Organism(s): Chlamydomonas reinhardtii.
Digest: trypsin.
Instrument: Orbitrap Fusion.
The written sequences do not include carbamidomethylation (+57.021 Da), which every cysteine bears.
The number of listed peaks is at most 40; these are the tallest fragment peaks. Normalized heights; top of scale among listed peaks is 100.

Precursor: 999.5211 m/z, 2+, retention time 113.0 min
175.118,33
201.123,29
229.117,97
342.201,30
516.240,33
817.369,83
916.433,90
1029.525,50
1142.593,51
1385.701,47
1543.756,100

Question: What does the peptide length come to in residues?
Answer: A total of 19 residues.

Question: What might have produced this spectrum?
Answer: EVLLGTGDALLVETAPEDR (near certain, 99%)

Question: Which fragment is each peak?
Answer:
175.118  y1
516.240  y4
817.369  y7
916.433  y8
1029.525  y9
1142.593  y10
1543.756  y15
229.117  b2
342.201  b3
201.123  a2

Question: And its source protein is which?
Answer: NADAR domain-containing protein (CHLRE_06g286850v5, A0A2K3DQ59), residues 118 to 136.

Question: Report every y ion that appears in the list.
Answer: y1, y4, y7, y8, y9, y10 and y15.